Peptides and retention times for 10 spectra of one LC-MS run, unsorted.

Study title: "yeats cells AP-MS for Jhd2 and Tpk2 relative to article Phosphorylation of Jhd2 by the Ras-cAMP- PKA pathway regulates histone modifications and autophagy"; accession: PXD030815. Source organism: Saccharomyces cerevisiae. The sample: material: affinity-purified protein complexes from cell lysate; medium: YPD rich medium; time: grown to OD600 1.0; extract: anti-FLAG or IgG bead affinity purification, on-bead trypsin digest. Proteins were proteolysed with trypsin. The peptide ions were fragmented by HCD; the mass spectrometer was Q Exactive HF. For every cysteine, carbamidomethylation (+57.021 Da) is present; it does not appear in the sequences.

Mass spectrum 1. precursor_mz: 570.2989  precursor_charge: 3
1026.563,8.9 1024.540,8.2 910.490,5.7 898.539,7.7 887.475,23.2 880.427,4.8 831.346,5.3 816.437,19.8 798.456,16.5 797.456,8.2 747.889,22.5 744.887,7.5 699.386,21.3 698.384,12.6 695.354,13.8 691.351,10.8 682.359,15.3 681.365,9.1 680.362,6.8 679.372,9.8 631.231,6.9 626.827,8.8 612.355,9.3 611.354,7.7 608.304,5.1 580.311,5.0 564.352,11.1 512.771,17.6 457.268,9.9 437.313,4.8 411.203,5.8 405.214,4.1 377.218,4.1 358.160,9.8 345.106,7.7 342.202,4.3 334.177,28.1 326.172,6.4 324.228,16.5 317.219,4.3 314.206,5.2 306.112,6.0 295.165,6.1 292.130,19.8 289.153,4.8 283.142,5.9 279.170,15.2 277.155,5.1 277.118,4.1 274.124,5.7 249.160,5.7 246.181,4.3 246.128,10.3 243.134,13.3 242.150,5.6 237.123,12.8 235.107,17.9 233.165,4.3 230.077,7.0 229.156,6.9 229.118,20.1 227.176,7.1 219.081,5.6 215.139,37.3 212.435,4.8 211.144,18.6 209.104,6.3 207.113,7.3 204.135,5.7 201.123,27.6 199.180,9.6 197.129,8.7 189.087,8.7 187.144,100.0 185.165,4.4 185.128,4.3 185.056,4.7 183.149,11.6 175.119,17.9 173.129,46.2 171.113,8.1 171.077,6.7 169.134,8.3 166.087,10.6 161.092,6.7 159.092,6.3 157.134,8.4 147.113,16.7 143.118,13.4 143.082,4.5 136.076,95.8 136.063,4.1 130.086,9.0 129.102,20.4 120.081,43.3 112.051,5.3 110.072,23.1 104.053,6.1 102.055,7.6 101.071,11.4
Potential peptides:
1. TLIEDLHAHDLIYR | 90%
Fragment ions: 102.055 E immonium, 110.072 H immonium, 136.076 Y immonium, 175.119 y1, 187.144 a2, 197.129 b2-H2O, 215.139 b2, 342.202 int DLI, 358.160 int IED, 457.268 b4, 512.771 y8++, 564.352 y4, 626.827 y10++, 679.372 y5, 691.351 y11++, 747.889 y12++, 816.437 y6, 887.475 y7, 1024.540 y8
Eluted at 36.4 min

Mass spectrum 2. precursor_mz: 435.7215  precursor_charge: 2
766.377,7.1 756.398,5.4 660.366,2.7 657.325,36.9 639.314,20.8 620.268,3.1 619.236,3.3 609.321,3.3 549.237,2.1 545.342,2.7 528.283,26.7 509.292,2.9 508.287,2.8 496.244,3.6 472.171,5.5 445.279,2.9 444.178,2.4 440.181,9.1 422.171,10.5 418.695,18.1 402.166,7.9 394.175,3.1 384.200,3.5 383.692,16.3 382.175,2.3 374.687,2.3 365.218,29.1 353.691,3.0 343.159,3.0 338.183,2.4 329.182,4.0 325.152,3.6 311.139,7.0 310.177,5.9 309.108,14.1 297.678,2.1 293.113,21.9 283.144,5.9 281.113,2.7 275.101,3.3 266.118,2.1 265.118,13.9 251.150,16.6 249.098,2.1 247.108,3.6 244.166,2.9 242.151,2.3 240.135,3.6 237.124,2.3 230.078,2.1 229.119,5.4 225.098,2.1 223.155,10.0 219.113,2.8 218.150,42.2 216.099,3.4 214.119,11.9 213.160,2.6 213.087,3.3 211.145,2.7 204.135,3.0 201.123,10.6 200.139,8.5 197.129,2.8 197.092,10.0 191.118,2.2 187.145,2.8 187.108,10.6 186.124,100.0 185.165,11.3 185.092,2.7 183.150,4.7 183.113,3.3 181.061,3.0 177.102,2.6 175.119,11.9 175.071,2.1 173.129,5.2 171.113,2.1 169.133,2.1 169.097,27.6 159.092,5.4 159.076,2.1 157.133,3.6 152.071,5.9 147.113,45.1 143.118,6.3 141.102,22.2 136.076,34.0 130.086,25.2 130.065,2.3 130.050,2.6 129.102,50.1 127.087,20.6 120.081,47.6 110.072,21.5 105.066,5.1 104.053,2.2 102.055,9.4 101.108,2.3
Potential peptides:
1. NVEYFAK | 99%
Fragment ions: 101.108 K immonium, 102.055 E immonium, 120.081 F immonium, 129.102 y1-H2O, 130.086 y1-NH3, 136.076 Y immonium, 147.113 y1, 186.124 a2, 191.118 int FA-CO, 197.092 b2-NH3, 200.139 y2-H2O, 201.123 y2-NH3, 214.119 b2, 218.150 y2, 219.113 int FA, 229.119 int VE, 265.118 int EY-CO, 275.101 int EY-H2O, 283.144 int YF-CO, 293.113 int EY, 311.139 int YF, 325.152 b3-H2O, 343.159 b3, 365.218 y3, 382.175 int YFA, 422.171 int EYF-H2O, 440.181 int EYF, 528.283 y4, 639.314 y5-H2O, 657.325 y5, 756.398 y6
Eluted at 12.5 min

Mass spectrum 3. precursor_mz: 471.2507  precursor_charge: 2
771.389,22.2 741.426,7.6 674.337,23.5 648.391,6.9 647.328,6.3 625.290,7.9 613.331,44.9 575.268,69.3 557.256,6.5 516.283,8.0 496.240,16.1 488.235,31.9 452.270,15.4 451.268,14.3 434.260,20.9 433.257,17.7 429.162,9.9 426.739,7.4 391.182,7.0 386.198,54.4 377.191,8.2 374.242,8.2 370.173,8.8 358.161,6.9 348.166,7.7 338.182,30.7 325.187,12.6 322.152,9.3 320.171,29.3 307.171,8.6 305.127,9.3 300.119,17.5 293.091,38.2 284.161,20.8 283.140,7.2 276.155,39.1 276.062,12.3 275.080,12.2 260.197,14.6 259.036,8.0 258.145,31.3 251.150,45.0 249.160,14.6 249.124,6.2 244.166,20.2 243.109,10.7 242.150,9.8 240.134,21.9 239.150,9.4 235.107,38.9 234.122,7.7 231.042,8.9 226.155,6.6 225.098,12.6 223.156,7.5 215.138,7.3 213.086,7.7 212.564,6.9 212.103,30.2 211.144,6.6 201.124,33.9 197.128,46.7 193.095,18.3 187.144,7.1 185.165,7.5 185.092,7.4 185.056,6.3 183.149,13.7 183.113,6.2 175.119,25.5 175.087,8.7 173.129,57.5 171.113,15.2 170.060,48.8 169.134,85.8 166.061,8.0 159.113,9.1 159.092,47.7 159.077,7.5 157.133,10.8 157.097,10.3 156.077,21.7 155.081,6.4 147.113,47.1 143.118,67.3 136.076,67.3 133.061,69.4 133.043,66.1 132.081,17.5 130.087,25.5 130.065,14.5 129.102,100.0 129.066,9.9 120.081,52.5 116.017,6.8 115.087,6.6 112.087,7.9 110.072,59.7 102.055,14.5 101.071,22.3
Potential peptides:
1. GLPVSPDEK | 99%
Fragment ions: 102.055 E immonium, 129.102 y1-H2O, 130.087 y1-NH3, 143.118 a2, 147.113 y1, 171.113 b2, 258.145 y2-H2O, 276.155 y2, 284.161 int PVS, 300.119 int SPD, 377.191 y7-H2O++, 386.198 y7++, 391.182 y3, 429.162 int SPDE, 488.235 y4, 496.240 int PVSPD, 557.256 y5-H2O, 575.268 y5, 674.337 y6, 771.389 y7
Eluted at 12.3 min

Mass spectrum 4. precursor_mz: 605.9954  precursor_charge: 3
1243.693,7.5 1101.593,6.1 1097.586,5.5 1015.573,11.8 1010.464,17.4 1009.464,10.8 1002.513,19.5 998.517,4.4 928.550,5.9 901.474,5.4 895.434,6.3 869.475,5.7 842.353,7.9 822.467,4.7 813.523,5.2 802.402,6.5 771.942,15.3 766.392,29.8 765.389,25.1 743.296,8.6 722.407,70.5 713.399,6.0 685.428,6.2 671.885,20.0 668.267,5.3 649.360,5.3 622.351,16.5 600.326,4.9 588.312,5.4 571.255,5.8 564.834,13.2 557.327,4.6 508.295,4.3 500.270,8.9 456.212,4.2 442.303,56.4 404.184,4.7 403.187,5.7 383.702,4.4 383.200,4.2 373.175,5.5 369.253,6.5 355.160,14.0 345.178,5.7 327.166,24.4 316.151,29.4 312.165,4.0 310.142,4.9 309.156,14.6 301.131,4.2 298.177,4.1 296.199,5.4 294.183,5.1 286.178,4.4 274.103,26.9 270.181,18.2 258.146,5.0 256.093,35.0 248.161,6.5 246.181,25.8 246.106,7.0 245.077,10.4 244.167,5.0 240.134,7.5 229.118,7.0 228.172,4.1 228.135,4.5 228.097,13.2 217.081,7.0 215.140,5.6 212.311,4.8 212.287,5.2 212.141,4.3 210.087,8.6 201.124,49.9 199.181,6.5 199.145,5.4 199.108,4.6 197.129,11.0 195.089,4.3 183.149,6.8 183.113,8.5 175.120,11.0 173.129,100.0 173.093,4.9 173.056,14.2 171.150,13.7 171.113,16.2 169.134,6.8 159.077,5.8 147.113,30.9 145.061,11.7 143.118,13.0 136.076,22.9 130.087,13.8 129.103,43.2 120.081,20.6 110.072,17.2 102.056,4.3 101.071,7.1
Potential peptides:
1. N(deam)GTVTVDLSDKKDPVVK | 98%
Fragment ions: 129.103 y1-H2O, 130.087 y1-NH3, 145.061 a2, 147.113 y1, 159.077 int GT, 169.134 int PV-CO, 171.150 int VV-CO, 173.056 b2, 173.129 y3++, 183.113 int TV-H2O, 197.129 int PV, 199.145 int VV, 201.124 int TV, 228.172 y2-H2O, 229.118 int DL, 240.134 int GTV-H2O, 246.106 a3, 246.181 y2, 256.093 b3-H2O, 258.146 int GTV, 274.103 b3, 296.199 int PVV, 316.151 int TVD, 345.178 a4, 355.160 b4-H2O, 373.175 b4, 442.303 y4, 456.212 b5-H2O, 508.295 y9++, 557.327 y5, 564.834 y10++, 600.326 precursor-NH3+++, 622.351 y11++, 671.885 y12++, 685.428 y6, 713.399 y13-H2O++, 722.407 y13++, 771.942 y14++, 813.523 y7, 822.467 y15++, 928.550 y8, 1015.573 y9, 1243.693 y11
Eluted at 15.7 min

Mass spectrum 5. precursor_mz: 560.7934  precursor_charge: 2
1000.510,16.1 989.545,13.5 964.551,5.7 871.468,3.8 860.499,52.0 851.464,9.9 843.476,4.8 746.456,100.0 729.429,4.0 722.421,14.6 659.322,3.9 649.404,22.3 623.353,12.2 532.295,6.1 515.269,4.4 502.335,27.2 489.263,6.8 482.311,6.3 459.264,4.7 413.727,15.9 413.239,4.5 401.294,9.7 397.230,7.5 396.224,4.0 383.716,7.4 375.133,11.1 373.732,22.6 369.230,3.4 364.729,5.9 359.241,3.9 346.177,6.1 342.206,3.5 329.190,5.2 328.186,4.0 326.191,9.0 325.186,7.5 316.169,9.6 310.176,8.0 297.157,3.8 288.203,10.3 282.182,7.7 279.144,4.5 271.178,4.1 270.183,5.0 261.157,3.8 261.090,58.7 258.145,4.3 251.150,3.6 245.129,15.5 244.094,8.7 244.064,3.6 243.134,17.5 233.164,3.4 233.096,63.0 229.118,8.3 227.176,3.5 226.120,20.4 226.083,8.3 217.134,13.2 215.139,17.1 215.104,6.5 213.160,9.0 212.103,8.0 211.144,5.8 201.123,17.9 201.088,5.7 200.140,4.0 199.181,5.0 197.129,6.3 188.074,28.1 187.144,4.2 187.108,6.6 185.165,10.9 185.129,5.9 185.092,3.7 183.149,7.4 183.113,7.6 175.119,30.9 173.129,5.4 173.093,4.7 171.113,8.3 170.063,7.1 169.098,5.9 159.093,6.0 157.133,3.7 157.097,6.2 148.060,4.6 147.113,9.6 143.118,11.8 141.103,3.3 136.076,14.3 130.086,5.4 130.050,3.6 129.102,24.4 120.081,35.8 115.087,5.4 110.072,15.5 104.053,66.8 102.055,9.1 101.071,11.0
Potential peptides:
1. MENPFTLIR | 99%
Fragment ions: 102.055 E immonium, 104.053 M immonium, 120.081 F immonium, 175.119 y1, 187.144 int TL-CO, 197.129 int TL-H2O, 199.181 int LI-CO, 212.103 int NP, 215.139 int TL, 217.134 int PF-CO, 226.083 int EN-H2O, 227.176 int LI, 233.096 a2, 244.094 int EN, 245.129 int PF, 261.090 b2, 271.178 y2-NH3, 288.203 y2, 346.177 int PFT, 364.729 y6-H2O++, 373.732 y6++, 375.133 b3, 459.264 int PFTL, 502.335 y4, 649.404 y5, 729.429 y6-NH3, 746.456 y6, 843.476 y7-NH3, 860.499 y7, 989.545 y8
Eluted at 52.3 min

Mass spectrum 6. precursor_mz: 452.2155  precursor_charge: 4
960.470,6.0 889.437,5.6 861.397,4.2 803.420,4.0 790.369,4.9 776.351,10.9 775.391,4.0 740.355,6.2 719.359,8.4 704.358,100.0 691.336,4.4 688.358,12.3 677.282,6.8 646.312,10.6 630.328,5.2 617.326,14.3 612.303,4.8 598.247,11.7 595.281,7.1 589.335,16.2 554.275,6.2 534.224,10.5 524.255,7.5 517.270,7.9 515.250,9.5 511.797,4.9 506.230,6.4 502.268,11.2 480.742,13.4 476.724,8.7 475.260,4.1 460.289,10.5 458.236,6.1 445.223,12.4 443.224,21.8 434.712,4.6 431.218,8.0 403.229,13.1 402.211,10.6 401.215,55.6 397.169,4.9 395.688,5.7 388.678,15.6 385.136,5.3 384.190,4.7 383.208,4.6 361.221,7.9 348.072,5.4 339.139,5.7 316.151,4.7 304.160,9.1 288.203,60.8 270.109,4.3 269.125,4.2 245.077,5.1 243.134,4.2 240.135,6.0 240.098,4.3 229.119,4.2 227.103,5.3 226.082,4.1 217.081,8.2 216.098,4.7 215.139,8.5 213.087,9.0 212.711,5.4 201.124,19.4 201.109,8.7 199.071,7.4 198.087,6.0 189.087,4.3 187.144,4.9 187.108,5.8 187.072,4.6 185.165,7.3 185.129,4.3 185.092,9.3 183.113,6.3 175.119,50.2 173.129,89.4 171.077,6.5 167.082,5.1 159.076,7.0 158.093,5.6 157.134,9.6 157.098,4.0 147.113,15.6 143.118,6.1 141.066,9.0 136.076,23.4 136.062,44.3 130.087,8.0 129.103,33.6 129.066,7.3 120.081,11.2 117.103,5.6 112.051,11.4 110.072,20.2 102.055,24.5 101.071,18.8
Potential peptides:
1. VCHHIELASEQTPER | 90%
Fragment ions: 101.071 Q immonium, 102.055 E immonium, 110.072 H immonium, 158.093 y1-NH3, 175.119 y1, 201.109 y3++, 304.160 y2, 383.208 y3-H2O, 384.190 y3-NH3, 388.678 b6++, 397.169 b3, 401.215 y3, 445.223 b7++, 480.742 b8++, 502.268 y4, 506.230 a4, 515.250 b9-H2O++, 524.255 b9++, 534.224 b4, 612.303 y5-H2O, 630.328 y5, 776.351 b6, 889.437 b7, 960.470 b8
Eluted at 10.3 min

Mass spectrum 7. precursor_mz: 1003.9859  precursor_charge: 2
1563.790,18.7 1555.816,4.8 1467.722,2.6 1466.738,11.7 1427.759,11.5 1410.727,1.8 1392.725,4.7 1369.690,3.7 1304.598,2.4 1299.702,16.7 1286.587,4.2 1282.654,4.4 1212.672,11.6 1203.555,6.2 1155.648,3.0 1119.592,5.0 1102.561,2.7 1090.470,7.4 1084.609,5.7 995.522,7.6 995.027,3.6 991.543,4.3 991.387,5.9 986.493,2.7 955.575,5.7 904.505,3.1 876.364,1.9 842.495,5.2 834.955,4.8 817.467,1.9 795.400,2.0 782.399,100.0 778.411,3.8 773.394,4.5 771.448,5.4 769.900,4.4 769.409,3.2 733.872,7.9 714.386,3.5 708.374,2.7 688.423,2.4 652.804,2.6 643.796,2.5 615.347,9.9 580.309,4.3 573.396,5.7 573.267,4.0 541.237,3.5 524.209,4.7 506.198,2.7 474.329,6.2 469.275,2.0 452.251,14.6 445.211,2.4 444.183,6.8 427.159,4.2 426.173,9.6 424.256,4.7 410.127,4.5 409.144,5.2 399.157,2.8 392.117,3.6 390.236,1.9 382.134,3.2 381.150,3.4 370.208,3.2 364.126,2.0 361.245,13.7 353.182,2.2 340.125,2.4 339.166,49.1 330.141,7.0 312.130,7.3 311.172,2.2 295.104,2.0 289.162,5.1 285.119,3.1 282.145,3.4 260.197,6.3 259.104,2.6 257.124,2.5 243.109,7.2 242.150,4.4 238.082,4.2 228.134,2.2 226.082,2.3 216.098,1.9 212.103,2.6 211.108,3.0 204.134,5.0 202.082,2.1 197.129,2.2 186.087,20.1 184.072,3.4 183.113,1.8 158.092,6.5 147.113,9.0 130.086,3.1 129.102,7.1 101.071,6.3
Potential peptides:
1. NAGSNPPSYQSSEDVITIK | 99%
Fragment ions: 101.071 Q immonium, 129.102 y1-H2O, 130.086 y1-NH3, 147.113 y1, 158.092 a2, 184.072 int SN-H2O, 186.087 b2, 202.082 int SN, 212.103 int NP, 216.098 int QS, 226.082 b3-NH3, 243.109 b3, 259.104 int GSN, 260.197 y2, 282.145 int PPS, 312.130 b4-H2O, 330.141 b4, 361.245 y3, 426.173 b5-H2O, 427.159 b5-NH3, 444.183 b5, 445.211 int PPSY, 474.329 y4, 524.209 b6-NH3, 541.237 b6, 573.267 int PPSYQ, 573.396 y5, 688.423 y6, 733.872 y13++, 773.394 y14-H2O++, 782.399 y14++, 817.467 y7, 904.505 y8, 1102.561 y10-NH3, 1119.592 y10, 1282.654 y11, 1369.690 y12, 1466.738 y13, 1563.790 y14
Eluted at 25.1 min

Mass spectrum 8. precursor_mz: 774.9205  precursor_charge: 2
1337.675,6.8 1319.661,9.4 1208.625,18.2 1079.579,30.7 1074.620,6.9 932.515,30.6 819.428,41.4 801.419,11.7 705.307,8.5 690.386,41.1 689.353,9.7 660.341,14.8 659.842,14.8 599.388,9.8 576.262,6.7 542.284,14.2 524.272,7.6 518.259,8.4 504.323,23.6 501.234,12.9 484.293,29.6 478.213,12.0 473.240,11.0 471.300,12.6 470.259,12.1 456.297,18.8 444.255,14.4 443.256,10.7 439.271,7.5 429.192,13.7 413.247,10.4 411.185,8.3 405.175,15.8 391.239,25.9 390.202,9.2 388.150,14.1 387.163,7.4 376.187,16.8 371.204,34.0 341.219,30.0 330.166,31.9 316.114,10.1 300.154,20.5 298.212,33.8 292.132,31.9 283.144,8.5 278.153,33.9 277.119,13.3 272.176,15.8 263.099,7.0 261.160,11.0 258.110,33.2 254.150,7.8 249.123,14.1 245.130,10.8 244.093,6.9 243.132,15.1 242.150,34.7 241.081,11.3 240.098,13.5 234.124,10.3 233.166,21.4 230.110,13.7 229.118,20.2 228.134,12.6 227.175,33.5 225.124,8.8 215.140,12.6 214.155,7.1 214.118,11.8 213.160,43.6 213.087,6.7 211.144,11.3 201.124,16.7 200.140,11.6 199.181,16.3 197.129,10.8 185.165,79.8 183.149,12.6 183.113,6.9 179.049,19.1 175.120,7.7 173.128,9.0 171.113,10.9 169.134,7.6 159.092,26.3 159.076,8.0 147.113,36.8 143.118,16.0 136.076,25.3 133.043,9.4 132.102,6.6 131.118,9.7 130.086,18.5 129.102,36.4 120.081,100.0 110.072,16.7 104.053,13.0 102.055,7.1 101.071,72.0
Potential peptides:
1. VLQEFIEGELLMK | 99%
Fragment ions: 101.071 Q immonium, 102.055 E immonium, 104.053 M immonium, 120.081 F immonium, 129.102 y1-H2O, 130.086 y1-NH3, 147.113 y1, 185.165 a2, 213.160 b2, 278.153 y2, 300.154 int IEG, 316.114 int EGE, 341.219 b3, 390.202 int EFI, 391.239 y3, 405.175 int QEF, 470.259 b4, 504.323 y4, 518.259 int LQEF, 659.842 y11-H2O++, 660.341 y11-H2O++ iso1, 690.386 y6, 801.419 y7-H2O, 819.428 y7, 932.515 y8, 1079.579 y9, 1208.625 y10, 1319.661 y11-NH3
Eluted at 56.9 min

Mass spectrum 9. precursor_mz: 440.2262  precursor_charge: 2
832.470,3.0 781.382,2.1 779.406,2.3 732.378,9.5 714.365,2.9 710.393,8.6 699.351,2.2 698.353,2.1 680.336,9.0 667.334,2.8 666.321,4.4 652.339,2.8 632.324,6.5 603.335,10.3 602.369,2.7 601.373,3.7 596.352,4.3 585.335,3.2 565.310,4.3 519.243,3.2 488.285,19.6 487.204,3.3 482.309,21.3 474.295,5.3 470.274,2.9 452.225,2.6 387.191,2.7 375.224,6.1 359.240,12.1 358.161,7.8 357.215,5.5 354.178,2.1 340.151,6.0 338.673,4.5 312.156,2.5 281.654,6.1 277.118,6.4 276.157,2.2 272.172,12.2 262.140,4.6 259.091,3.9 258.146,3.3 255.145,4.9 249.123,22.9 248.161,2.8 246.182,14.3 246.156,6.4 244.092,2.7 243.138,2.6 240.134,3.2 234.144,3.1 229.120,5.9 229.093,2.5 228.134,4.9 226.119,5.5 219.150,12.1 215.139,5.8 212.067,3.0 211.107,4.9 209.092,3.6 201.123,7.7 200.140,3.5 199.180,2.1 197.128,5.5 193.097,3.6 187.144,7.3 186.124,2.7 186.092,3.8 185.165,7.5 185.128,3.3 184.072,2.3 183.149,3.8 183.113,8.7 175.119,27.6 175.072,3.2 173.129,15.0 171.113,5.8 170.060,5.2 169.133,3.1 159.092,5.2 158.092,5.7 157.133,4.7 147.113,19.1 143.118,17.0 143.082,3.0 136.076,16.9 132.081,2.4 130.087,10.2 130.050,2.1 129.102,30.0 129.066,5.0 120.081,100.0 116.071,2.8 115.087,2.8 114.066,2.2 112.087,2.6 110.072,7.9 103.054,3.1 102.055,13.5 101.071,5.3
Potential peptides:
1. FEEVEVK | 99%
Fragment ions: 102.055 E immonium, 120.081 F immonium, 129.102 y1-H2O, 130.087 y1-NH3, 147.113 y1, 246.182 y2, 249.123 a2, 277.118 b2, 340.151 int EEV-H2O, 357.215 y3-H2O, 358.161 int EEV, 375.224 y3, 474.295 y4, 487.204 int EEVE, 603.335 y5, 714.365 y6-H2O, 732.378 y6
Eluted at 12.5 min

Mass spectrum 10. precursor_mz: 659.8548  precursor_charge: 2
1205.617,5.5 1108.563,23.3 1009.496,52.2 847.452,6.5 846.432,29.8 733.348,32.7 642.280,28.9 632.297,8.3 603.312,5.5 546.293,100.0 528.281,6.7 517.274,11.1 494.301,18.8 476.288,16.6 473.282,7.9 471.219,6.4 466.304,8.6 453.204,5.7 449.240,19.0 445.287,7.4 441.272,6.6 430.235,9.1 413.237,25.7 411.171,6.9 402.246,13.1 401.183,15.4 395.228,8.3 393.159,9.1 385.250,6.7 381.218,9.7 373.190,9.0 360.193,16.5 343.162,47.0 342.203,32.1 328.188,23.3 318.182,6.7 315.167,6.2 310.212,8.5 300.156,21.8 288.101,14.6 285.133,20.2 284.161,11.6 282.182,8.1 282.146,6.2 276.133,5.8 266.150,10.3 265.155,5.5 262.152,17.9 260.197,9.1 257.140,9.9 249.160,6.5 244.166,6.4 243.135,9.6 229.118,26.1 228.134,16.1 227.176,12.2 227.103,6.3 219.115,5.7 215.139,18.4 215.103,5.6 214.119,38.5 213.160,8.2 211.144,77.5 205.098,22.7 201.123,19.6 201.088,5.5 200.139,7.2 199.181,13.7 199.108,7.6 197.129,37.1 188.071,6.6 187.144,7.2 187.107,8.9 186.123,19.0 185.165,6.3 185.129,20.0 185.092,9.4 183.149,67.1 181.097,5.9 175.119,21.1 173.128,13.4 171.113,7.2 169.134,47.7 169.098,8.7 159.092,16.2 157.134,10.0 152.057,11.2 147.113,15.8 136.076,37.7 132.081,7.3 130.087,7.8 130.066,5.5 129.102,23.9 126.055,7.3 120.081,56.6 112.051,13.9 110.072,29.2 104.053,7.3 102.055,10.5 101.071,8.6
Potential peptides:
1. LPVYLTDDNLR | 99%
Fragment ions: 136.076 Y immonium, 175.119 y1, 183.149 a2, 211.144 b2, 310.212 b3, 343.162 int DNL, 360.193 int PVY, 402.246 y3, 517.274 y4, 603.312 y10++, 632.297 y5, 733.348 y6, 846.432 y7, 1009.496 y8, 1108.563 y9, 1205.617 y10
Eluted at 36.8 min